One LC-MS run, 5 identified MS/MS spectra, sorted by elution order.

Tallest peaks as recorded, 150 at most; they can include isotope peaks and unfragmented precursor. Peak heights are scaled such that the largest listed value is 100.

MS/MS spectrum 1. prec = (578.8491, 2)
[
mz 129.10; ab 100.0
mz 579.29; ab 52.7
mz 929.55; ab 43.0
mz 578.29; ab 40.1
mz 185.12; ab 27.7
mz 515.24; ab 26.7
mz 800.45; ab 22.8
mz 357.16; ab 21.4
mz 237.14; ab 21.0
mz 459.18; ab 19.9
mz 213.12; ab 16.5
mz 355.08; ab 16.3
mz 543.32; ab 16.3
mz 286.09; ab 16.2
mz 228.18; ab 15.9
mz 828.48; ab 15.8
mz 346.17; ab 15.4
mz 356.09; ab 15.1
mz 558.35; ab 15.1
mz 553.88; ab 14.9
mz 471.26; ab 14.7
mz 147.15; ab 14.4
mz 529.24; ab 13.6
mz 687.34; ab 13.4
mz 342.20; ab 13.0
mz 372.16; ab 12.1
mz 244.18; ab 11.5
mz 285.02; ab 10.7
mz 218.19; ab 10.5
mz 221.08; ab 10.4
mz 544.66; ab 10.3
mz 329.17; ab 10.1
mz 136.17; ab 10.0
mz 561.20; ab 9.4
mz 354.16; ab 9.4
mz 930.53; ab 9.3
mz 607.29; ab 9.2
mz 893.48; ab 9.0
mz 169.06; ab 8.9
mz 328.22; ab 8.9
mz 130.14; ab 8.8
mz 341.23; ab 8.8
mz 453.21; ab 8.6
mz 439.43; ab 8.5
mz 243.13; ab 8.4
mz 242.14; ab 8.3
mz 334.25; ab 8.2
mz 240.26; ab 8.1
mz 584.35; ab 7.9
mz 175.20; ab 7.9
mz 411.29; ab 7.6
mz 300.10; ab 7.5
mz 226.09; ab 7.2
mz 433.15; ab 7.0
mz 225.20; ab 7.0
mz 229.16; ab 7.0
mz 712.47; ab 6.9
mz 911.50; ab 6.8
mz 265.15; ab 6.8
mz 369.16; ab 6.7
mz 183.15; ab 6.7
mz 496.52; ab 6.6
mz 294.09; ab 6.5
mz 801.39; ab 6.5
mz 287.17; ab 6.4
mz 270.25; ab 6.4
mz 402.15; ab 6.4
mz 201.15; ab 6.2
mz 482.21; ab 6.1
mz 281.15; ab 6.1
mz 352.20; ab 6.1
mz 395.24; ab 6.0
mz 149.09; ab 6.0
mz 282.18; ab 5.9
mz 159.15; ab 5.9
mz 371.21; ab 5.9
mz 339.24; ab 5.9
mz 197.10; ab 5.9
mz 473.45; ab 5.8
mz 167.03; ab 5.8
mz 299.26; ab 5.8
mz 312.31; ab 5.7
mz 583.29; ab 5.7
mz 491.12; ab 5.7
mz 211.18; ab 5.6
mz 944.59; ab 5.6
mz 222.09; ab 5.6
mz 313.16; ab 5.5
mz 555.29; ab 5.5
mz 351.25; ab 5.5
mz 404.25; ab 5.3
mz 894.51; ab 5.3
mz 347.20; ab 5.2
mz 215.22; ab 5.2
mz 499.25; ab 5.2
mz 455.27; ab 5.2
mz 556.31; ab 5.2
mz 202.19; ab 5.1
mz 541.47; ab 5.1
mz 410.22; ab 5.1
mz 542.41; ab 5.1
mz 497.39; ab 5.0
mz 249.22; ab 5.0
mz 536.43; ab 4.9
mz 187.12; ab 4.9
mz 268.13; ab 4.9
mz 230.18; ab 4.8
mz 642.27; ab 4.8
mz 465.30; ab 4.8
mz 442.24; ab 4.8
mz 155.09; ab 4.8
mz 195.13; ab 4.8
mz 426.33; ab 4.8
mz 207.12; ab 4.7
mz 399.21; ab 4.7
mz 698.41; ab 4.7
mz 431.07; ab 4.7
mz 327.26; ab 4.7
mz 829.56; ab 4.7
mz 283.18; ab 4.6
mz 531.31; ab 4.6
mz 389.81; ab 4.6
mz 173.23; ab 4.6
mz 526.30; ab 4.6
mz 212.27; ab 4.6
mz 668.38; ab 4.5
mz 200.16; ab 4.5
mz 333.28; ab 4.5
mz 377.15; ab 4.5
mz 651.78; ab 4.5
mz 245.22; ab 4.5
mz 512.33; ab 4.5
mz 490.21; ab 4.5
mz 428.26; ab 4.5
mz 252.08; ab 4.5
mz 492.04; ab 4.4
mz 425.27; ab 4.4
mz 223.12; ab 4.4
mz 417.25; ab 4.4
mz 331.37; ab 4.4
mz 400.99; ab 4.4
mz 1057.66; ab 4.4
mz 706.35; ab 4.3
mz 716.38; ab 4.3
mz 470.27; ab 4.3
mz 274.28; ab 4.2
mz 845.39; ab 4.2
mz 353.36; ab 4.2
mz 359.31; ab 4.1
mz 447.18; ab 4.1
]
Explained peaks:
y1: 147.15
y2: 218.19
y3: 346.17
y4: 459.18
y5: 558.35
y6: 687.34
y7: 800.45
y8: 929.55
y9: 1057.66
y9(2+): 529.24
b2: 228.18
b3: 357.16
b4: 470.27
b6: 698.41
y1-H2O: 129.10
y3-H2O: 328.22
b2-NH3: 211.18
b3-H2O: 339.24
b4-NH3: 453.21
a3 or y3-NH3: 329.17
y7 iso1: 801.39
y8 iso1: 930.53
Best match: VKELEVLQAK, very high

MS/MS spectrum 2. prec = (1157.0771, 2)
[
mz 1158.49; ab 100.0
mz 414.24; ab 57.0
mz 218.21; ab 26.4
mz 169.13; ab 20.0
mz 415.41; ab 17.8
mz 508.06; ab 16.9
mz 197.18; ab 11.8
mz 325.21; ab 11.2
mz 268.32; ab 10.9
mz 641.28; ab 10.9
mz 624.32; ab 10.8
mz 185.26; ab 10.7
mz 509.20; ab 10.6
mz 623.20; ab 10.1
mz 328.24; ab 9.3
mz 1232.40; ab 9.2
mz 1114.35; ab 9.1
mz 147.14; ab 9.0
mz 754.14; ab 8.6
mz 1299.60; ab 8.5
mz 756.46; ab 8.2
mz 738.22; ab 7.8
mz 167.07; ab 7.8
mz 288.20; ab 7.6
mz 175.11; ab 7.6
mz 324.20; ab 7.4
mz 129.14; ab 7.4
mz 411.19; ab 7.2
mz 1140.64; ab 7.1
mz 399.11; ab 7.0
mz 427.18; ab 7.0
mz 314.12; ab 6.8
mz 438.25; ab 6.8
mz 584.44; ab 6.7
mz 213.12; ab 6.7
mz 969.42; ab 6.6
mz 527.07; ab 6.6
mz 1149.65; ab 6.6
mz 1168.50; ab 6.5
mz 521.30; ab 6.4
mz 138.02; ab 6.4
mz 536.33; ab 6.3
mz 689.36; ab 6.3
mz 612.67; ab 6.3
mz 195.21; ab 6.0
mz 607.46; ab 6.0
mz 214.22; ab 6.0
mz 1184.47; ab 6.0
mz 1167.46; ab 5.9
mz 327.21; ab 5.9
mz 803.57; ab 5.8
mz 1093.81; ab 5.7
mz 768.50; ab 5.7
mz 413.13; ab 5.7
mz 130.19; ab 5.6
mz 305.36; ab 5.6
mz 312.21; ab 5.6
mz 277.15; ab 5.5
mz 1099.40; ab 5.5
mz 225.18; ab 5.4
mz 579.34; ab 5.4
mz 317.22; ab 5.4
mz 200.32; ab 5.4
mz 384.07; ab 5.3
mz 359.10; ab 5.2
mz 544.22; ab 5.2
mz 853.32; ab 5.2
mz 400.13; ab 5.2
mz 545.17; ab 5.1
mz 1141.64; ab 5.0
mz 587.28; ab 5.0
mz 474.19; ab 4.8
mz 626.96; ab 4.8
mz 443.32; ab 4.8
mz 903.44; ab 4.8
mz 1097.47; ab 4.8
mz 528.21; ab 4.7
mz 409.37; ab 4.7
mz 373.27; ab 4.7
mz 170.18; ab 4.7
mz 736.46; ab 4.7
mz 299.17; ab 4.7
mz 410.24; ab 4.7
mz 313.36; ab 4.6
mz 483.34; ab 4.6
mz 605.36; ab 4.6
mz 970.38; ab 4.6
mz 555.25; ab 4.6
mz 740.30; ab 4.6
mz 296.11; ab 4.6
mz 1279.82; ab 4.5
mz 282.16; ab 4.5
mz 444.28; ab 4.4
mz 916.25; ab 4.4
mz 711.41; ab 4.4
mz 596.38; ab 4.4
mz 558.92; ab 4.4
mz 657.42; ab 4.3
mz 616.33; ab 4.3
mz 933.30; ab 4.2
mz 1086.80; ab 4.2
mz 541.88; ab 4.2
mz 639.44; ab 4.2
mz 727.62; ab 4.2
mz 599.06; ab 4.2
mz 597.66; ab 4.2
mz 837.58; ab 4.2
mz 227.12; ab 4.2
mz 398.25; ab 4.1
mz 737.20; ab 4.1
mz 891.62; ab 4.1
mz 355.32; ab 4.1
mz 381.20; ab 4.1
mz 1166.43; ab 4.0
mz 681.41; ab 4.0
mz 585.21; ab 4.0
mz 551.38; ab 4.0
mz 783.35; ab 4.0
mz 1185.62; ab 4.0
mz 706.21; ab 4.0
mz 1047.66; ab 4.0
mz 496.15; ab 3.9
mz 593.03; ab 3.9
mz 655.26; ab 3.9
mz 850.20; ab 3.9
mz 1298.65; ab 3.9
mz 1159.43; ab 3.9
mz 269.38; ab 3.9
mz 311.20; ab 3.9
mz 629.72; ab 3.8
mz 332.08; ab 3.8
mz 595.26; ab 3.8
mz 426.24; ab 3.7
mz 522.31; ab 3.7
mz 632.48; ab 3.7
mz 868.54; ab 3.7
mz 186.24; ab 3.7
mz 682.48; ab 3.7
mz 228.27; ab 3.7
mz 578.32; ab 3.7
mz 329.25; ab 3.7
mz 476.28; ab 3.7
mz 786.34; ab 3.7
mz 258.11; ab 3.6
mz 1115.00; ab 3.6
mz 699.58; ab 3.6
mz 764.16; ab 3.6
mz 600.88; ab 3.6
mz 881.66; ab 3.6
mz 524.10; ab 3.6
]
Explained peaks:
y1: 147.14
y2: 218.21
y3: 317.22
y4: 414.24
y6: 616.33
y9: 903.44
b2: 213.12
b4: 399.11
b5: 536.33
b6: 623.20
b7: 754.14
b8: 853.32
b10: 1097.47
b11: 1184.47
y1-H2O: 129.14
y3-H2O: 299.17
b2-H2O: 195.21
b3-H2O: 324.20
b4-H2O: 381.20
b6-H2O: 605.36
b7-H2O: 736.46
b11-H2O: 1166.43
a2: 185.26
a3: 314.12
a6: 595.26
y4 iso1: 415.41
b11 iso1: 1185.62
Best match: VIEGHSMVDESLITGEAMPVAK, very high

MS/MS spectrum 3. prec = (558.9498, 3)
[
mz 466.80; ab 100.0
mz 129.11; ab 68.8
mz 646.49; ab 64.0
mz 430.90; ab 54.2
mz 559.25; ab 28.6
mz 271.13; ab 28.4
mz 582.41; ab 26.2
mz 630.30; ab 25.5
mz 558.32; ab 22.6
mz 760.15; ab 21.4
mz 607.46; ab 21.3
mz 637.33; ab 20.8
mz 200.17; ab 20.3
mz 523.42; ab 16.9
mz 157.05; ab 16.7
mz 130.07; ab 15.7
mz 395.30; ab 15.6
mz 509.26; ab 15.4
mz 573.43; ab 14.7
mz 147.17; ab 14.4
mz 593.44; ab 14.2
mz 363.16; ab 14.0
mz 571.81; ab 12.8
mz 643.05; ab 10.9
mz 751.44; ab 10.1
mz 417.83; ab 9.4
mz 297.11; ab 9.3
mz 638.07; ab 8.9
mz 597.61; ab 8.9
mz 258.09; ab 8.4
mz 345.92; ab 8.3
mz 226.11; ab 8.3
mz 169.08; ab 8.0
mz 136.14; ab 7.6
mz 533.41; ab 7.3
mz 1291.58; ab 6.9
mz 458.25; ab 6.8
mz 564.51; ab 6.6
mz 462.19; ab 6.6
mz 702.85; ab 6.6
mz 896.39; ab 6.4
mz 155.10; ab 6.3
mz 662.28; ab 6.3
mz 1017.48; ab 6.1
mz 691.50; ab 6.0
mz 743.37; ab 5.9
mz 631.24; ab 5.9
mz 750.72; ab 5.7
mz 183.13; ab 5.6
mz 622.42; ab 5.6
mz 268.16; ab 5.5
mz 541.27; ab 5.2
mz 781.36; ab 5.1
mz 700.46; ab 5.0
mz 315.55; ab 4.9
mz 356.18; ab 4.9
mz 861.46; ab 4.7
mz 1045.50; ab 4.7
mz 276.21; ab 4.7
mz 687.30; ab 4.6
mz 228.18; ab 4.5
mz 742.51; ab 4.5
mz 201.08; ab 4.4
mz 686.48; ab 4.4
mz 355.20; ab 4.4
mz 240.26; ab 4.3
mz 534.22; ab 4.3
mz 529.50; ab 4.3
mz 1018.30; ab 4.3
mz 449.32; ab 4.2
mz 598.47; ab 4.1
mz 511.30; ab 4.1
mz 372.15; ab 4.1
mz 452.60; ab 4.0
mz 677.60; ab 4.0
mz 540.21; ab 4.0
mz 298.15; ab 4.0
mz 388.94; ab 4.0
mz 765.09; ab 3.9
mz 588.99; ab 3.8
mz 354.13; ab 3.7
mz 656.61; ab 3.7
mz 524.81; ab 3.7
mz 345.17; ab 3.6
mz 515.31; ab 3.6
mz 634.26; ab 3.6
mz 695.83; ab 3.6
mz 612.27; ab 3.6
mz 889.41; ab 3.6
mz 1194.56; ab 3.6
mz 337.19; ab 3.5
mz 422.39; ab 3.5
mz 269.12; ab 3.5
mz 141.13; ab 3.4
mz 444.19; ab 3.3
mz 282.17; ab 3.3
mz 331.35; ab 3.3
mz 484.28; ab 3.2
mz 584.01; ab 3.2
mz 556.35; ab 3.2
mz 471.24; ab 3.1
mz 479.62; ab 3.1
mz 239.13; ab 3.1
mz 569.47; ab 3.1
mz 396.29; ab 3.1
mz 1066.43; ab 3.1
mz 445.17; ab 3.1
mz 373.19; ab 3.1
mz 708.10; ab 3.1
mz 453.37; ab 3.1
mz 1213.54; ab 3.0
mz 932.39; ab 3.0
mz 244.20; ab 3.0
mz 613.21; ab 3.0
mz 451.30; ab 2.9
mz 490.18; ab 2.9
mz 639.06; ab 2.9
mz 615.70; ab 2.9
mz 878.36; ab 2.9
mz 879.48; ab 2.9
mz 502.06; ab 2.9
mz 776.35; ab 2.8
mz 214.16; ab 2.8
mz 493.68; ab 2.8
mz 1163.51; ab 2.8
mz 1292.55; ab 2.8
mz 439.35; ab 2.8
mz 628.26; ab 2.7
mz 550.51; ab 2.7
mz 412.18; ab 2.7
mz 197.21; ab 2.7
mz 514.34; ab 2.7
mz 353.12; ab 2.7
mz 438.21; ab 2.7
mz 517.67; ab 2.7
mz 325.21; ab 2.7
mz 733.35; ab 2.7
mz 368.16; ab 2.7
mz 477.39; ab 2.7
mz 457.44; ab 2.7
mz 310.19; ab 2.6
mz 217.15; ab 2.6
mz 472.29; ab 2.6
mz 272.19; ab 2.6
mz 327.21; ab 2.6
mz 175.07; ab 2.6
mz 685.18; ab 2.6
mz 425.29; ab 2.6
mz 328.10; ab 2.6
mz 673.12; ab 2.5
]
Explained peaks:
y1: 147.17
y2: 276.21
y6(2+): 395.30
y7(2+): 430.90
y11(2+): 637.33
b5: 515.31
y1-H2O: 129.11
y10-H2O(2+): 571.81
b3-H2O: 297.11
y2-H2O or b5(2+): 258.09
Best match: TVNSLNVSANENREK, very high

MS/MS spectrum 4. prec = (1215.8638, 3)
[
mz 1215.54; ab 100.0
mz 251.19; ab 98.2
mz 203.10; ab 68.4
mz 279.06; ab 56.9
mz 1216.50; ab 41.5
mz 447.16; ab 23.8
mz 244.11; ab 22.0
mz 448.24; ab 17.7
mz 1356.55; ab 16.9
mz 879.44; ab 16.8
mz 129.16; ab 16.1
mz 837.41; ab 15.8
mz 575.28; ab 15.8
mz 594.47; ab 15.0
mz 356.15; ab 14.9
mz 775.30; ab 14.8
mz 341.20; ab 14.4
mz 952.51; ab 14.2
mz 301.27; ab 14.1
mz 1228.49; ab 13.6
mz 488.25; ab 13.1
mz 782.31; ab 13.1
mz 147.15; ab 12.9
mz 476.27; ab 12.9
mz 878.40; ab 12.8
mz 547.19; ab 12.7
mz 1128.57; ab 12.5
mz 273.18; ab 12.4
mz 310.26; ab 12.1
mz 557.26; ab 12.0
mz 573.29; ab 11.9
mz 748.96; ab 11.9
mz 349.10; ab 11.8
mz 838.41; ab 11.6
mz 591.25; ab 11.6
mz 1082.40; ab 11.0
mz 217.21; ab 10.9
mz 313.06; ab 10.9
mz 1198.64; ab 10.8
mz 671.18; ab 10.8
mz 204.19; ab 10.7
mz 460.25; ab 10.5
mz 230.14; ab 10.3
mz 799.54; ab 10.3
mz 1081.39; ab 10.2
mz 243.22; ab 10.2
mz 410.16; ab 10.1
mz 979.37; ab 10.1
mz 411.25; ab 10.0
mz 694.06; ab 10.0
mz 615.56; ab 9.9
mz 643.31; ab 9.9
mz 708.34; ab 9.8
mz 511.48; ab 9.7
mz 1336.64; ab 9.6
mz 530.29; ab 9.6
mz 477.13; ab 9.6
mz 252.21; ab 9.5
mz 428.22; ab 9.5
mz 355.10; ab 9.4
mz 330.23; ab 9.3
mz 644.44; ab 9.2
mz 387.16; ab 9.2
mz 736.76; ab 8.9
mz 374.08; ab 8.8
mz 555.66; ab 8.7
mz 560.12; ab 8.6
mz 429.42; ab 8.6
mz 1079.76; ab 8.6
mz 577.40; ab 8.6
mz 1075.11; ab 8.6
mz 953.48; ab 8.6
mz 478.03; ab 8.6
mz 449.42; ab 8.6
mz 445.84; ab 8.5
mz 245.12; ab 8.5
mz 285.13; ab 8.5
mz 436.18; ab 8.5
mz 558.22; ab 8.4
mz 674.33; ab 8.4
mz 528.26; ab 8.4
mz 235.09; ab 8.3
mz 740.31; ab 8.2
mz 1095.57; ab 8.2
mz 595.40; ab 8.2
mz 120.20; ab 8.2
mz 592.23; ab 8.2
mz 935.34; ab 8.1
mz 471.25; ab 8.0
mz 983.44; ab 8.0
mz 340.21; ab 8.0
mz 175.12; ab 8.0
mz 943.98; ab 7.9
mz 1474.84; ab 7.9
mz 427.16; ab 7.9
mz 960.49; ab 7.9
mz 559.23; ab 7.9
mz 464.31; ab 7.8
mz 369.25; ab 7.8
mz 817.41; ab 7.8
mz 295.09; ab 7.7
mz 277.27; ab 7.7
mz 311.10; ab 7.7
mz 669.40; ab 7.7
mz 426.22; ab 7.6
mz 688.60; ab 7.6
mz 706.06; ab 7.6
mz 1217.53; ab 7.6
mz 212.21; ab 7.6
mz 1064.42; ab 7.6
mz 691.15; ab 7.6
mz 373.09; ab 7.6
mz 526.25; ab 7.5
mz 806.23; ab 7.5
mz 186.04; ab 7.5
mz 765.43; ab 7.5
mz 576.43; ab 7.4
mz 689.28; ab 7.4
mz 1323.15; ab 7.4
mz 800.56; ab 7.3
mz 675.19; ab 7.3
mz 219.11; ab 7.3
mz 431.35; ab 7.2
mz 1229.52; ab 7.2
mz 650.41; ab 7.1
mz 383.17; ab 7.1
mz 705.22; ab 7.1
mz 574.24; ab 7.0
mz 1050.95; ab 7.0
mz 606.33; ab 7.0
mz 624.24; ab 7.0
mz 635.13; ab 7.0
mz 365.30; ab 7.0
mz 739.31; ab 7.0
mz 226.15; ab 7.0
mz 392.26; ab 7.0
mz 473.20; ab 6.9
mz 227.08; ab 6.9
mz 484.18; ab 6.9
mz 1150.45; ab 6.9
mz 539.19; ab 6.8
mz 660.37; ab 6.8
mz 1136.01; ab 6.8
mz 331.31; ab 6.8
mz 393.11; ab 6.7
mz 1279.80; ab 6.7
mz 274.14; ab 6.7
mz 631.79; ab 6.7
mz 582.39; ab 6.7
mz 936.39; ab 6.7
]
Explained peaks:
y1: 147.15
y2: 310.26
y3: 447.16
y4: 594.47
y5: 708.34
y6: 837.41
y7: 952.51
y8: 1081.39
y9: 1228.49
y10: 1356.55
y18(2+): 1075.11
b2: 279.06
b3: 392.26
b9: 983.44
y7-NH3: 935.34
y8-NH3: 1064.42
b8-H2O: 878.40
a2: 251.19
y7 iso1: 953.48
y9 iso1: 1229.52
Best match: FMIQGGDFSNQNGTGGESIYGEKFEDENFHYK, very high

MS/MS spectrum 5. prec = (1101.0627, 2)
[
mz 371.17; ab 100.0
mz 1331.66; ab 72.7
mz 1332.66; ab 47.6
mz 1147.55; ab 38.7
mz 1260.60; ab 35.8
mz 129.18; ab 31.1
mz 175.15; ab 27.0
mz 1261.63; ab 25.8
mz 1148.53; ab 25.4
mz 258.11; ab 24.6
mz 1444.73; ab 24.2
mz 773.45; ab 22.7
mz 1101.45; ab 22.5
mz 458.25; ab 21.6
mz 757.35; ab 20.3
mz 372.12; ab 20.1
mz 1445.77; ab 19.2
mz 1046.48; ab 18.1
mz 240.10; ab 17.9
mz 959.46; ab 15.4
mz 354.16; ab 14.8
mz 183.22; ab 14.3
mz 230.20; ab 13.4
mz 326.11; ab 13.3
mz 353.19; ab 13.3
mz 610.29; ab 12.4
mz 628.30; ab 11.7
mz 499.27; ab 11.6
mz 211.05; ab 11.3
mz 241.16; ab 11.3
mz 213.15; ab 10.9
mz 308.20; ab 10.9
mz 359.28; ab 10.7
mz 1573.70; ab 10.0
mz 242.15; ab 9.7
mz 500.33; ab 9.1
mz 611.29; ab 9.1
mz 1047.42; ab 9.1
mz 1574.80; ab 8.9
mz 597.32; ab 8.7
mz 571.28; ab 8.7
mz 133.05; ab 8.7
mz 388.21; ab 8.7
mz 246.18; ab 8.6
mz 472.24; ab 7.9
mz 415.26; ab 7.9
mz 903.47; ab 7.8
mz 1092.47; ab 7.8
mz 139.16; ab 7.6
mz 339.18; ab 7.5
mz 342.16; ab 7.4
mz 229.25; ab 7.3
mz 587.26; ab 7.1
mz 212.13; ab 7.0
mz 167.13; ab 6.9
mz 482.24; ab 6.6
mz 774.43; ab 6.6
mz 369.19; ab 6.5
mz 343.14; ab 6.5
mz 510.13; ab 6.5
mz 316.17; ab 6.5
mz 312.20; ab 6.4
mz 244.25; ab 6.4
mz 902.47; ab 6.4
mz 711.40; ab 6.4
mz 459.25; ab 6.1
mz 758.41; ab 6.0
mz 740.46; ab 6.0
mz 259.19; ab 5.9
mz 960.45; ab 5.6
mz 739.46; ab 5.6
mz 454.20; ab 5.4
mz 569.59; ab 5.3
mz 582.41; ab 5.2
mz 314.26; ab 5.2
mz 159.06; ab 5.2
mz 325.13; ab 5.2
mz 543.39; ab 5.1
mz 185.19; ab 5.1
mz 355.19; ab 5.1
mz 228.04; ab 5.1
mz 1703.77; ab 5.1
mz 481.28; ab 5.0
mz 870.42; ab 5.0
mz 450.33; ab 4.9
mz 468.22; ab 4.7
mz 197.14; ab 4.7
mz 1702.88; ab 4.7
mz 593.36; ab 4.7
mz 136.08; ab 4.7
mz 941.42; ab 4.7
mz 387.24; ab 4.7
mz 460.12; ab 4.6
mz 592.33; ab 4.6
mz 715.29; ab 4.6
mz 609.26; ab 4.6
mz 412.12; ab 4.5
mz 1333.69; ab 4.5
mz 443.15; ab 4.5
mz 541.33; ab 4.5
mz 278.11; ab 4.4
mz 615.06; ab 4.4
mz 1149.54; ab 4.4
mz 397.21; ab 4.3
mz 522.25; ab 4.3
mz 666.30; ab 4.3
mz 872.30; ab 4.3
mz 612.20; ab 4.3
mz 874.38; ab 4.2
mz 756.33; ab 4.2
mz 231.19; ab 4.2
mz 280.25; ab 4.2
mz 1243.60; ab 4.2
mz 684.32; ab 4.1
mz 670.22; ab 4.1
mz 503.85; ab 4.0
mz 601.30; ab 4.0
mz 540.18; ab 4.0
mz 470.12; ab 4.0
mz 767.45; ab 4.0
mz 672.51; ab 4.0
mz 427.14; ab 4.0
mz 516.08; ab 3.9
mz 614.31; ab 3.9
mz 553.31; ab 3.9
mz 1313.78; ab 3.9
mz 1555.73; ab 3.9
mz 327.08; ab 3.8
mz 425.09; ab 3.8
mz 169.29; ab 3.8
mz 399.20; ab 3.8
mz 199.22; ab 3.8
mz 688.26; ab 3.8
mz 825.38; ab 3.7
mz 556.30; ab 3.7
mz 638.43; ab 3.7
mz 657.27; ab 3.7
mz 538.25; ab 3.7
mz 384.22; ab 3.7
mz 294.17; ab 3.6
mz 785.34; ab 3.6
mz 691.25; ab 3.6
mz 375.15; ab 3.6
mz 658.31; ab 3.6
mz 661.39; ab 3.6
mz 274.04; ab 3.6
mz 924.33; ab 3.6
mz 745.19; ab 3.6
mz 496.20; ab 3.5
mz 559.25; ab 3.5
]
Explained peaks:
y1: 175.15
y2: 246.18
y3: 359.28
y4: 458.25
y5: 587.26
y6: 773.45
y7: 902.47
y8: 959.46
y9: 1046.48
y10: 1147.55
y11: 1260.60
y12: 1331.66
y13: 1444.73
y14: 1573.70
y15: 1702.88
b2: 258.11
b3: 371.17
b4: 499.27
b5: 628.30
b6: 757.35
b7: 870.42
y3-NH3: 342.16
y11-NH3: 1243.60
y14-H2O: 1555.73
b2-H2O: 240.10
b3-H2O: 353.19
b3-NH3: 354.16
b4-H2O: 481.28
b4-NH3: 482.24
b5-H2O: 610.29
b8-NH3: 924.33
a1: 133.05
a2: 230.20
Imm-W: 159.06
b3-NH3 iso1: 355.19
b3 iso1: 372.12
y4 iso1: 459.25
b6 iso1: 758.41
y6 iso1: 774.43
y8 iso1: 960.45
y9 iso1: 1047.42
y10 iso1: 1148.53
y11 iso1: 1261.63
y12 iso1: 1332.66
y13 iso1: 1445.77
y14 iso1: 1574.80
y15 iso1: 1703.77
Best match: C(+57.02)PIKEEIALTSGEWEVLAR, very high

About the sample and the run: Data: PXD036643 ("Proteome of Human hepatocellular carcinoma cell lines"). Source species: Homo sapiens. Sample details: run type: fraction series; strain: HCCLM3; material: cultured cells; health: hepatocellular carcinoma; medium: DMEM with 10% fetal bovine serum; extract: whole-cell lysate tryptic peptides, high-pH reversed-phase fractionated; fraction: 4. The sample was digested using trypsin. Spectra were acquired by HCD fragmentation; the instrument was Q Exactive HF. The fragment scans are low resolution (about ±0.5 m/z).